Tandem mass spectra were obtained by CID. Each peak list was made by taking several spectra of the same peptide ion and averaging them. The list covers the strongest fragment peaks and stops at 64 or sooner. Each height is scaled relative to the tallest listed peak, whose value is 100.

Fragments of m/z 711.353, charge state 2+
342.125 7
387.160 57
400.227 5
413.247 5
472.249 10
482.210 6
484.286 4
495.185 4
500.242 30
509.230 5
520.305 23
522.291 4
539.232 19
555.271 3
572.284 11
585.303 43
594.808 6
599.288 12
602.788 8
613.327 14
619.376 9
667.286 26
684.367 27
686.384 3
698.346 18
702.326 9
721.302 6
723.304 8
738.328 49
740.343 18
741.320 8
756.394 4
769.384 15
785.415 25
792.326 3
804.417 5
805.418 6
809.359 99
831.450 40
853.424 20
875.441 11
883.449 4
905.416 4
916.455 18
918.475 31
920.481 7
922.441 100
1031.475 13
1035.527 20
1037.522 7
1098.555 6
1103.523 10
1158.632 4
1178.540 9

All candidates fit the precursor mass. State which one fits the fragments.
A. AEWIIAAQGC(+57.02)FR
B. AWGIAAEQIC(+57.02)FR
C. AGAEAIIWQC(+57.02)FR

Candidate A.

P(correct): 0.99
Peak annotations:
m/z 387.160: b_3
m/z 413.247: internal WII
m/z 472.249: a_4
m/z 482.210: y_3
m/z 484.286: internal WIIA
m/z 500.242: b_4
m/z 539.232: y_4
m/z 602.788: y_10-17^2
m/z 613.327: b_5
m/z 667.286: y_5
m/z 684.367: b_6
m/z 721.302: y_6-17
m/z 738.328: y_6
m/z 792.326: y_7-17
m/z 809.359: y_7
m/z 883.449: b_8
m/z 905.416: y_8-17
m/z 922.441: y_8
m/z 1035.527: y_9